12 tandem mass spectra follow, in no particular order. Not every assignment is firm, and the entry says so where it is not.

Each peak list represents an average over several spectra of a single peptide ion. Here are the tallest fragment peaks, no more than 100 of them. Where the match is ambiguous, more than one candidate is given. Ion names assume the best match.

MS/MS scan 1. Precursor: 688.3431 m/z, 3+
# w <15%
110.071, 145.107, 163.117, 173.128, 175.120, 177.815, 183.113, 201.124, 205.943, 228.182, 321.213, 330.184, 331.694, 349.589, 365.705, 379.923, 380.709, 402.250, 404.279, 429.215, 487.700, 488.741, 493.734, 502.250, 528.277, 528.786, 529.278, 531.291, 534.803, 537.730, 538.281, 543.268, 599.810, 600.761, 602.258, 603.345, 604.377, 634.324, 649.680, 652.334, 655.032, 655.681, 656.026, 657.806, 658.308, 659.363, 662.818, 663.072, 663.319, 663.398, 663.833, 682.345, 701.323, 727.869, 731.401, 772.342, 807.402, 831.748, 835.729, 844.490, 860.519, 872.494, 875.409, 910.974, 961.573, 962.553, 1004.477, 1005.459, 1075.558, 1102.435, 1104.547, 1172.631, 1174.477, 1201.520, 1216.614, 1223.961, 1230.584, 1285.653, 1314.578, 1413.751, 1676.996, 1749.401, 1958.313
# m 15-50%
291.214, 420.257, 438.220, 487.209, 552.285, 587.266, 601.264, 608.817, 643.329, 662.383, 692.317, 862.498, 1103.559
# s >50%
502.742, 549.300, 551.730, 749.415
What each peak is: 145.107 intact tag, 173.128 int(LS-CO), 183.113 int(LS-H2O), 201.124 int(LS), 291.214 y1, 330.184 b5-H3PO4^2+, 331.694 y4^2+, 380.709 b6-H3PO4^2+, 402.250 y2-H2O, 420.257 y2, 438.220 b7-H3PO4^2+, 487.209 b7^2+, 502.742 b8-H3PO4^2+, 531.291 y3-H2O, 549.300 y3, 551.730 b8^2+, 601.264 b9^2+, 608.817 b10-H3PO4^2+, 652.334 b11-H3PO4^2+, 655.681 prec-H3PO4^3+, 656.026 prec-H3PO4^3+ isotope, 657.806 b10^2+, 658.308 b10^2+ isotope, 659.363 b5-H3PO4, 662.383 y4, 682.345 prec-H2O^3+, 692.317 b11-H2O^2+, 701.323 b11^2+, 731.401 y5-H2O, 749.415 y5, 772.342 y12-NH3^2+, 844.490 y6-H2O, 862.498 y6, 961.573 y7, 1004.477 b8-H3PO4, 1201.520 b9
Rank 1: [iTRAQ4plex]-TRTSS[Phospho]TDEVLSLEEK[iTRAQ4plex] (possible, 40%); or [iTRAQ4plex]-T[Phospho]RTSSTDEVLSLEEK[iTRAQ4plex] (unlikely, 25%); or [iTRAQ4plex]-TRTS[Phospho]STDEVLSLEEK[iTRAQ4plex] (unlikely, 25%); or [iTRAQ4plex]-TRT[Phospho]SSTDEVLSLEEK[iTRAQ4plex] (unlikely, 5%)
Localization is not certain.

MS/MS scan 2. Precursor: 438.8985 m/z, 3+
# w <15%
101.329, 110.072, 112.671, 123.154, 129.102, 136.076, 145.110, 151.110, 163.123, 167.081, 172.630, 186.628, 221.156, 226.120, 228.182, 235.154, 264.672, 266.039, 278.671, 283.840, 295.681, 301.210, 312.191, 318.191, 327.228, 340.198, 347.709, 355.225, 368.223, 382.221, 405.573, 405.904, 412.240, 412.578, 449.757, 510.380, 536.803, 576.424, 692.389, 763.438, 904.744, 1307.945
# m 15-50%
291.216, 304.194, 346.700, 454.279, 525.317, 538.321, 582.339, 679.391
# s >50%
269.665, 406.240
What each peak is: 136.076 immonium Y, 145.110 intact tag, 226.120 int(PQ), 269.665 b4-H3PO4^2+, 291.216 y1, 318.191 b5-H3PO4^2+, 340.198 y4^2+, 382.221 b3-H3PO4, 406.240 prec-H3PO4^3+, 454.279 y2, 538.321 b4-H3PO4, 582.339 y3, 679.391 y4, 763.438 b6-H3PO4
Rank 1: [iTRAQ4plex]-PAS[Phospho]RPQYK[iTRAQ4plex] (confident, 99%)
Modifications: an iTRAQ 4-plex tag on the N-terminus, phosphorylation on S3 and an iTRAQ 4-plex tag on K8

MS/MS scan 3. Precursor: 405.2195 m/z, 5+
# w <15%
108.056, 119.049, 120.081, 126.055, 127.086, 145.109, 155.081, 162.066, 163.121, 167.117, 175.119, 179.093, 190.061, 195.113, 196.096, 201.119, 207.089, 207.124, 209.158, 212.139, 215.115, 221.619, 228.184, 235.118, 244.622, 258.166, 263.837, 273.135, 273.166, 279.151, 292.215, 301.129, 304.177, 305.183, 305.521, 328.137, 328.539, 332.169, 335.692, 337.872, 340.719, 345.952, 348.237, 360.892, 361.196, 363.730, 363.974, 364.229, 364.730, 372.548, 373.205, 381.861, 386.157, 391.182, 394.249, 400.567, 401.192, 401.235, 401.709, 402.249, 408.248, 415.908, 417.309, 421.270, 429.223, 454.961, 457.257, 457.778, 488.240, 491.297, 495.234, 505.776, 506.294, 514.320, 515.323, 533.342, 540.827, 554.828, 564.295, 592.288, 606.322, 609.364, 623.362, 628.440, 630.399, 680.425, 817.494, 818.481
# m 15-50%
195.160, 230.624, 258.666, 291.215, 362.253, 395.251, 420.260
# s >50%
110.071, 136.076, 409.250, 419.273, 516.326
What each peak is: 110.071 immonium H, 127.086 int(PG-CO), 136.076 immonium Y, 145.109 intact tag, 155.081 int(PG), 167.117 int(PP-CO), 195.113 int(PP), 207.124 int(HP-CO), 209.158 b1^2+, 235.118 int(HP), 258.666 y4^2+, 273.135 int(HY-CO), 291.215 y1, 292.215 y1 isotope, 301.129 int(HY), 332.169 int(HPP), 340.719 b4-H3PO4^2+, 362.253 y2, 402.249 y3-NH3, 409.250 b5-H3PO4^2+, 417.309 b1, 419.273 y3, 429.223 int(HPPP), 457.257 y7^2+, 457.778 b6-H3PO4^2+, 495.234 int(PPHY), 505.776 y8^2+, 506.294 b7-H3PO4^2+, 516.326 y4, 554.828 b8-H3PO4^2+, 592.288 int(PPPHY), 623.362 b9-H3PO4^2+, 680.425 b4-H3PO4, 817.494 b5-H3PO4
Rank 1: [iTRAQ4plex]-K[iTRAQ4plex]PPS[Phospho]HPPPHYPGAK[iTRAQ4plex] (confident, 99%)
Modifications: an iTRAQ 4-plex tag on the N-terminus, an iTRAQ 4-plex tag on K1, phosphorylation on S4 and an iTRAQ 4-plex tag on K14

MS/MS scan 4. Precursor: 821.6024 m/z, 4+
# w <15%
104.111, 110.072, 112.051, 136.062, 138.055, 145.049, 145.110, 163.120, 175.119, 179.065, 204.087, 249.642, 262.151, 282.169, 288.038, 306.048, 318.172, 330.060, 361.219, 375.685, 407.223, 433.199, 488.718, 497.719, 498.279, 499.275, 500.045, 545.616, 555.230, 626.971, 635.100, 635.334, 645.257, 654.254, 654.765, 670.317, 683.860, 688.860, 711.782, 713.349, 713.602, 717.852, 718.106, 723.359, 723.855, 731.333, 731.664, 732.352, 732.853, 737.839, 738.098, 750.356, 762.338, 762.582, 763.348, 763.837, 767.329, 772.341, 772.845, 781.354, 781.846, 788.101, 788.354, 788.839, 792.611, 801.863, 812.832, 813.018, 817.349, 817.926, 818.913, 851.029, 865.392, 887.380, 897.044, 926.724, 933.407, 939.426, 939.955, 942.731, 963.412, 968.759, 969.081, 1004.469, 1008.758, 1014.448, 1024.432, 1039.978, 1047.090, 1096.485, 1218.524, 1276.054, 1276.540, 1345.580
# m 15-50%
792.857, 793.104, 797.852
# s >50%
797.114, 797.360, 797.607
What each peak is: 110.072 immonium H, 145.110 intact tag, 175.119 y1, 249.642 y4^2+, 262.151 y2, 282.169 b1, 318.172 y5^2+, 361.219 y3, 375.685 y6^2+, 433.199 y7^2+, 488.718 y8-H2O^2+, 497.719 y8^2+, 498.279 y4, 499.275 y4 isotope, 545.616 b11^3+, 555.230 y9^2+, 626.971 b13^3+, 635.334 y5, 711.782 y12-H3PO4^2+, 732.352 y6-H2O, 750.356 y6, 797.114 prec-H3PO4^4+, 797.360 prec-H3PO4^4+ isotope, 797.607 prec-H3PO4^4+ 2nd isotope, 797.852 prec-H3PO4^4+ 3rd isotope, 817.349 prec-NH3^4+, 817.926 b11^2+, 865.392 y7, 939.955 b13^2+, 1004.469 b14^2+, 1096.485 b16-H3PO4^2+, 1218.524 b18-H3PO4^2+, 1276.054 b19-H3PO4^2+, 1276.540 b19-H3PO4^2+ isotope
Rank 1: [iTRAQ4plex]-HQTQGHRK[iTRAQ4plex]EEDEDES[Phospho]DEDDHHVSR (confident, 99%)
Modifications: an iTRAQ 4-plex tag on the N-terminus, an iTRAQ 4-plex tag on K8 and phosphorylation on S15

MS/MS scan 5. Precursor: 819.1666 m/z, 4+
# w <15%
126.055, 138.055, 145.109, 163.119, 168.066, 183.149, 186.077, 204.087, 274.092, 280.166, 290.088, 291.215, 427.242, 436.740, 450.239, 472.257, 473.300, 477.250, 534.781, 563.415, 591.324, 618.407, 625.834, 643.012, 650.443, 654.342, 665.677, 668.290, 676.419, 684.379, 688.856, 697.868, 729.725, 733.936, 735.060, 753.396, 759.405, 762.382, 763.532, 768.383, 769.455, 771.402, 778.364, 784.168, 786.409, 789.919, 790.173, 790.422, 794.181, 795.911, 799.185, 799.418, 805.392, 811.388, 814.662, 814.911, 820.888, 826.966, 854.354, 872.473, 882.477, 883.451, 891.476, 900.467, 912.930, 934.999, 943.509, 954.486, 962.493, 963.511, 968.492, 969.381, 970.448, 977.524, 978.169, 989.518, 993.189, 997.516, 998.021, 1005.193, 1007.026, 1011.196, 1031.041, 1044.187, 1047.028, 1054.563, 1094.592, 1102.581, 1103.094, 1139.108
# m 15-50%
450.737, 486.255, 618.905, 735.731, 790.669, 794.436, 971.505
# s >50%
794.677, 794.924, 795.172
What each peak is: 145.109 intact tag, 291.215 y1, 450.737 b7^2+, 473.300 b3, 477.250 b8-H2O^2+, 486.255 b8^2+, 534.781 b9^2+, 563.415 y2, 591.324 b10^2+, 618.905 y7^2+, 625.834 b11-H3PO4^2+, 650.443 y3, 654.342 b12-H3PO4^2+, 676.419 y8^2+, 684.379 b5, 697.868 b13-H3PO4^2+, 733.936 y9^2+, 762.382 b14-H3PO4^2+, 763.532 y4, 768.383 y17^3+, 769.455 y10^2+, 794.677 prec-H3PO4^4+, 794.924 prec-H3PO4^4+ isotope, 795.172 prec-H3PO4^4+ 2nd isotope, 814.662 prec-H2O^4+, 814.911 prec-NH3^4+, 826.966 y11^2+, 872.473 a7, 883.451 b7-NH3, 891.476 y12^2+, 900.467 b7, 912.930 b17-H3PO4^2+, 934.999 y13^2+, 943.509 a8, 954.486 b8-NH3, 963.511 y14^2+, 970.448 b18-H3PO4^2+, 971.505 b8, 998.021 y15-H3PO4^2+, 1047.028 y15^2+, 1054.563 y16-H3PO4^2+, 1103.094 y17-H3PO4^2+
Rank 1: [iTRAQ4plex]-TARPNSEAPLS[Phospho]GSEDADDSNK[iTRAQ4plex]LSK[iTRAQ4plex]K[iTRAQ4plex] (confident, 99%)
Modifications: an iTRAQ 4-plex tag on the N-terminus, phosphorylation on S11, an iTRAQ 4-plex tag on K21, an iTRAQ 4-plex tag on K24 and an iTRAQ 4-plex tag on K25

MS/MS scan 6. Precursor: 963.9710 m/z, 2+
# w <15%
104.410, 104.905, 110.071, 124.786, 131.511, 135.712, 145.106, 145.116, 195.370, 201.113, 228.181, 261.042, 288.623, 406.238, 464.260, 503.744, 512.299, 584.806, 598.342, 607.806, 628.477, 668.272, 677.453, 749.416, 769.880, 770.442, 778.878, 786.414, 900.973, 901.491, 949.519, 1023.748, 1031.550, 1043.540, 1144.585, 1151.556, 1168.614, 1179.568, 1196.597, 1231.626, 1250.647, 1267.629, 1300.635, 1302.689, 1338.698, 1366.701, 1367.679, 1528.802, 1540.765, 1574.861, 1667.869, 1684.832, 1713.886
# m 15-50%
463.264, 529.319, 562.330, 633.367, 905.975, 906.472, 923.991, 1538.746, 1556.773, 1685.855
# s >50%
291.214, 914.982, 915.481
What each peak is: 110.071 immonium H, 145.106 intact tag, 291.214 y1, 406.238 y2, 463.264 y3, 464.260 y3 isotope, 512.299 b3-NH3, 529.319 b3, 562.330 y4, 598.342 b4-H3PO4, 607.806 y10-NH3^2+, 633.367 y5, 769.880 b13-H3PO4^2+, 786.414 b6-H3PO4, 914.982 prec-H3PO4^2+, 915.481 prec-H3PO4^2+ isotope, 1043.540 y8, 1144.585 y9, 1196.597 b9-H3PO4, 1231.626 y10, 1267.629 b10-H3PO4, 1300.635 y11-H3PO4, 1366.701 b11-H3PO4, 1538.746 b13-H3PO4
Rank 1: [iTRAQ4plex]-RLDS[Phospho]STC[Carbamidomethyl]LHAVGDK[iTRAQ4plex] (probable, 90%); or [iTRAQ4plex]-RLDSS[Phospho]TC[Carbamidomethyl]LHAVGDK[iTRAQ4plex] (unlikely, 5%)
Localization is not certain.
Modifications: an iTRAQ 4-plex tag on the N-terminus, phosphorylation on S4, carbamidomethylation on C7 and an iTRAQ 4-plex tag on K14

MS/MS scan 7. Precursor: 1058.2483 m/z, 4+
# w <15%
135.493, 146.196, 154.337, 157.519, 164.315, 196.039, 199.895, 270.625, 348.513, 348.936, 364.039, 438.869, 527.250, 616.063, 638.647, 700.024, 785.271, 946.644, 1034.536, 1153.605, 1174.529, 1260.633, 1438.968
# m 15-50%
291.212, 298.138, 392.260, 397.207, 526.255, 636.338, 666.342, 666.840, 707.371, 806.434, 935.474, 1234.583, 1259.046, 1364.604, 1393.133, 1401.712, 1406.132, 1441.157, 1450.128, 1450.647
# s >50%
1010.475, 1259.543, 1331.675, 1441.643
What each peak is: 291.212 y1, 298.138 int(PAE), 392.260 y2, 397.207 int(PAEV), 526.255 int(PAEVE), 527.250 int(PAEVE) isotope, 636.338 y4, 666.342 y11^2+, 666.840 y11^2+ isotope, 707.371 y5, 806.434 y6, 935.474 y7, 1034.536 y8, 1331.675 y11, 1406.132 b26-NH3^2+, 1441.157 b27-H2O^2+, 1441.643 b27-NH3^2+, 1450.128 b27^2+, 1450.647 b27^2+ isotope
Rank 1: [iTRAQ4plex]-NQALNS[Phospho]TNGELNTDDPTAGHSNAPIAAPAEVEVADETK[iTRAQ4plex] (unlikely, 35%); or [iTRAQ4plex]-NQALNSTNGELNTDDPTAGHS[Phospho]NAPIAAPAEVEVADETK[iTRAQ4plex] (unlikely, 10%); or [iTRAQ4plex]-NQALNST[Phospho]NGELNTDDPTAGHSNAPIAAPAEVEVADETK[iTRAQ4plex] (unlikely, 5%)
Localization is not certain.

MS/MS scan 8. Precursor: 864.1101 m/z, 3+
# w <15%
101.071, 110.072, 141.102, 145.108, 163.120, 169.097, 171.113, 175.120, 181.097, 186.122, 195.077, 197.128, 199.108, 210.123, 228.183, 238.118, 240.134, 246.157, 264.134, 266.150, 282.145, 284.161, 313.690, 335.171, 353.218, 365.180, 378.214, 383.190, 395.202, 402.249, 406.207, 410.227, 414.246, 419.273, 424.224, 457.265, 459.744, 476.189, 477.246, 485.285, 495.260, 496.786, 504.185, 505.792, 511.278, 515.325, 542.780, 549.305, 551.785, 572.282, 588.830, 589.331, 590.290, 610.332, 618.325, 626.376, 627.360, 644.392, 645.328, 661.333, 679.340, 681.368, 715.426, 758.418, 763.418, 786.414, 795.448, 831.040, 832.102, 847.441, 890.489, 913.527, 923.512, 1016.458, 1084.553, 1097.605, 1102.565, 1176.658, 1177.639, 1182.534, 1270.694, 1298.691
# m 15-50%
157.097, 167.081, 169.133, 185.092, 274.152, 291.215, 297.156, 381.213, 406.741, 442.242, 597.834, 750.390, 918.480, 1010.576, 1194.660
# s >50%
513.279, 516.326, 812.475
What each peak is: 101.071 immonium Q, 141.102 int(PA-CO), 145.108 intact tag, 157.097 int(PS-CO), 167.081 int(PS-H2O), 169.097 int(PA), 169.133 int(PV-CO), 171.113 int(PT-CO), 181.097 int(PT-H2O), 185.092 int(PS), 197.128 int(PV), 199.108 int(PT), 240.134 int(PAA), 246.157 a1, 264.134 int(PSP-H2O), 266.150 int(PAP), 274.152 b1, 282.145 int(PSP), 284.161 int(SPV), 291.215 y1, 297.156 int(PAQ), 381.213 int(PSPV), 383.190 int(PSPT), 402.249 y2-NH3, 406.741 y6^2+, 414.246 a3, 419.273 y2, 442.242 b3, 457.265 y7^2+, 485.285 a4, 495.260 int(PTPAQ), 496.786 y8-H2O^2+, 504.185 int(PAS[Phospho]PA), 505.792 y8^2+, 513.279 b4, 516.326 y3, 549.305 y9^2+, 588.830 y10-H2O^2+, 589.331 y10-H2O^2+ isotope, 597.834 y10^2+, 610.332 b5, 626.376 y4-H2O, 627.360 y4-NH3, 681.368 b6, 715.426 y5, 750.390 b7-H3PO4, 795.448 y6-NH3, 812.475 y6, 847.441 b8-H3PO4, 913.527 y7, 918.480 b9-H3PO4, 1010.576 y8, 1016.458 b9, 1097.605 y9, 1102.565 b11-H3PO4, 1176.658 y10-H2O, 1177.639 y10-NH3, 1182.534 b11-H2O, 1194.660 y10, 1298.691 b13-H3PO4
Rank 1: [iTRAQ4plex]-EPAAPAS[Phospho]PAPSPVPSPTPAQPQK[iTRAQ4plex] (confident, 99%)
Modifications: an iTRAQ 4-plex tag on the N-terminus, phosphorylation on S7 and an iTRAQ 4-plex tag on K23

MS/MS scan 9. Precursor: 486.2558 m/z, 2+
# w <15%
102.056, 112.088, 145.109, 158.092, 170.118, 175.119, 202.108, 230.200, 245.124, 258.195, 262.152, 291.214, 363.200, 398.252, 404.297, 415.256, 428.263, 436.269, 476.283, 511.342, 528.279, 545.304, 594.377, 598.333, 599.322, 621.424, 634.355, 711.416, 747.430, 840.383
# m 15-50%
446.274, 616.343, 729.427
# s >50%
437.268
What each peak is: 112.088 immonium R-NH3, 145.109 intact tag, 158.092 y1-NH3, 175.119 y1, 230.200 a1, 245.124 y2-NH3, 258.195 b1, 262.152 y2, 363.200 y3, 398.252 b3-H3PO4, 437.268 prec-H3PO4^2+, 476.283 y4, 511.342 b4-H3PO4, 545.304 y5-H3PO4, 616.343 y6-H3PO4
Rank 1: [iTRAQ4plex]-LAS[Phospho]LTSR (confident, 99%)
Modifications: an iTRAQ 4-plex tag on the N-terminus and phosphorylation on S3

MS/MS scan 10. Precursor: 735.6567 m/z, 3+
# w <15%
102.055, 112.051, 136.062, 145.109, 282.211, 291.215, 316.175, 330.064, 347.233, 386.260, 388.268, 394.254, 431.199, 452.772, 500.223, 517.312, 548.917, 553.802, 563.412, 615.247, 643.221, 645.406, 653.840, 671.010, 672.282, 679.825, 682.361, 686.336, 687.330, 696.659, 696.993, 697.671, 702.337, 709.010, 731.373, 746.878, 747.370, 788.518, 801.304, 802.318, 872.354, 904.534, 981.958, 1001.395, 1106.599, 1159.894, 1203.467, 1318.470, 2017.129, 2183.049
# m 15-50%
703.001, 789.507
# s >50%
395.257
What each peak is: 102.055 immonium E, 145.109 intact tag, 282.211 y2^2+, 291.215 y1, 316.175 b2, 386.260 y4-H2O^2+, 395.257 y4^2+, 431.199 b3, 452.772 y5^2+, 500.223 b4-H3PO4, 553.802 y7^2+, 563.412 y2, 615.247 b5-H3PO4, 653.840 y9^2+, 672.282 b6-H3PO4, 703.001 prec-H3PO4^3+, 746.878 y11^2+, 747.370 y11^2+ isotope, 789.507 y4, 801.304 b7-H3PO4, 802.318 b7-H3PO4 isotope, 872.354 b8-H3PO4, 904.534 y5, 1001.395 b9-H3PO4, 1106.599 y7, 1203.467 b11-H3PO4, 1318.470 b12-H3PO4
Rank 1: [iTRAQ4plex]-GNDS[Phospho]DGEAESDDPEK[iTRAQ4plex]K[iTRAQ4plex] (confident, 99%)
Modifications: an iTRAQ 4-plex tag on the N-terminus, phosphorylation on S4, an iTRAQ 4-plex tag on K15 and an iTRAQ 4-plex tag on K16

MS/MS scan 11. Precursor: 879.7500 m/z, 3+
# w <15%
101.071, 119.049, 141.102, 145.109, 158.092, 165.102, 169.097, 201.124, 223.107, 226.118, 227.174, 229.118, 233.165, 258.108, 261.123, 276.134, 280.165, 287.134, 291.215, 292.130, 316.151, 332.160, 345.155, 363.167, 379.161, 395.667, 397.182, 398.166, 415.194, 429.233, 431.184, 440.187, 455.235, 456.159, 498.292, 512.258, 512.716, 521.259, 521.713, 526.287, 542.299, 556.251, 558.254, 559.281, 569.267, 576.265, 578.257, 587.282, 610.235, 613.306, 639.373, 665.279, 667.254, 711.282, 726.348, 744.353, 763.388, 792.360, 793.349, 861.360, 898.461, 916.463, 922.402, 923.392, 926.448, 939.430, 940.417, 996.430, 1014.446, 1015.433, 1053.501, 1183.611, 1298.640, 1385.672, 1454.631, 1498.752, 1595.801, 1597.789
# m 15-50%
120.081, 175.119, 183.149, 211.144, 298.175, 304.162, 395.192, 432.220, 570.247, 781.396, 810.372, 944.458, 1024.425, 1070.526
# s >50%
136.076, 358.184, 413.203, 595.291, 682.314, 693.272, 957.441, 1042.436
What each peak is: 101.071 immonium Q, 120.081 immonium F, 136.076 immonium Y, 141.102 int(PA-CO), 145.109 intact tag, 158.092 y1-NH3, 169.097 int(PA), 175.119 y1, 183.149 int(PL-CO), 201.124 int(LS), 211.144 int(PL), 227.174 int(LL), 229.118 int(DL), 258.108 int(QE), 261.123 int(YP), 276.134 int(FQ), 280.165 int(PLS-H2O), 287.134 y2-NH3, 292.130 int(YQ), 298.175 int(PLS), 304.162 y2, 316.151 int(LSD), 332.160 int(PAY), 345.155 int(FQS-H2O), 358.184 b3-H3PO4, 363.167 int(FQS), 379.161 int(QSY), 413.203 int(PLSD), 415.194 y3-NH3, 429.233 int(LSDL), 432.220 y3, 455.235 b4-H3PO4, 456.159 b3, 512.258 b5-H3PO4, 526.287 int(PLSDL), 542.299 int(PAYPL), 578.257 y4-NH3, 587.282 int(PGTPAY), 610.235 b5, 613.306 b6-H3PO4, 639.373 int(PLSDLL), 682.314 y5, 693.272 b6-H2O, 711.282 b6, 781.396 b8-H3PO4, 792.360 y6-H2O, 793.349 y6-NH3, 810.372 y6, 861.360 b8-H2O, 939.430 y7-H2O, 940.417 y7-NH3, 944.458 b9-H3PO4, 957.441 y7, 1014.446 a9, 1015.433 a9 isotope, 1024.425 b9-H2O, 1042.436 b9, 1053.501 y8-NH3, 1070.526 y8, 1183.611 y9, 1298.640 y10, 1385.672 y11, 1454.631 b13, 1498.752 y12, 1595.801 y13
Rank 1: [iTRAQ4plex]-SGS[Phospho]PGTPAYPLSDLLFQSYQER (probable, 90%); or [iTRAQ4plex]-S[Phospho]GSPGTPAYPLSDLLFQSYQER (unlikely, 10%)
Localization is not certain.
Modifications: an iTRAQ 4-plex tag on the N-terminus and phosphorylation on S3

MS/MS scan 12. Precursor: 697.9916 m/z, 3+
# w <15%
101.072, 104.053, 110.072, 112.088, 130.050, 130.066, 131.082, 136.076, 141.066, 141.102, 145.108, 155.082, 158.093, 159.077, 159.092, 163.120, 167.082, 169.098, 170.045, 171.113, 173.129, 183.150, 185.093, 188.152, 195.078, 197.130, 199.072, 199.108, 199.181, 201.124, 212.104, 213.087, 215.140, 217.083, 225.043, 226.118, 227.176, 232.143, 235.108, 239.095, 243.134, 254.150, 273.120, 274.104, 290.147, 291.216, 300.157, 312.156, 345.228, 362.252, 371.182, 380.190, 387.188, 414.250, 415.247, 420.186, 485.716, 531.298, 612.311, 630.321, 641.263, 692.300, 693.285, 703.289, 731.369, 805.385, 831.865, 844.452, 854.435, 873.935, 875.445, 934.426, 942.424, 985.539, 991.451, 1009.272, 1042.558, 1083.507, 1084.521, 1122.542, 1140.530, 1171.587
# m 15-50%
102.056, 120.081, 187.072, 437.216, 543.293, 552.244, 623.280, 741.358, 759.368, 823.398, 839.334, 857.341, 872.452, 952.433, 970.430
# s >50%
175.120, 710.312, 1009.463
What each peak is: 102.056 immonium E, 112.088 immonium R-NH3, 120.081 immonium F, 131.082 int(SA-CO), 141.066 int(SA-H2O), 145.108 intact tag, 158.093 y1-NH3, 159.077 int(SA), 171.113 int(IG), 173.129 int(LS-CO), 175.120 y1, 187.072 int(GE), 199.072 int(ES-H2O), 199.181 int(LI-CO), 201.124 int(LS), 215.140 int(EL-CO), 217.083 int(ES), 227.176 int(LI), 232.143 b1, 243.134 int(EL), 273.120 y2-NH3, 274.104 int(SAD), 290.147 y2, 300.157 int(IGE), 345.228 b2, 387.188 int(GELS), 414.250 b3-H3PO4, 415.247 b3-H3PO4 isotope, 420.186 y3-NH3, 437.216 y3, 543.293 b4-H3PO4, 552.244 y4, 623.280 y5, 630.321 b5-H3PO4, 641.263 b4, 693.285 y6-NH3, 710.312 y6, 759.368 b6-H3PO4, 805.385 y7-H2O, 823.398 y7, 839.334 b6-H2O, 857.341 b6, 872.452 b7-H3PO4, 934.426 y8-H2O, 942.424 a7, 952.433 y8, 970.430 b7, 985.539 b8-H3PO4, 991.451 y9-H2O, 1009.463 y9, 1042.558 b9-H3PO4, 1083.507 b8, 1122.542 y10, 1140.530 b9, 1171.587 b10-H3PO4
Rank 1: [iTRAQ4plex]-SLS[Phospho]ESELIGELSADFDR (confident, 98%)
Modifications: an iTRAQ 4-plex tag on the N-terminus and phosphorylation on S3

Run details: Species of origin: Mus musculus. The method of fragmentation was HCD.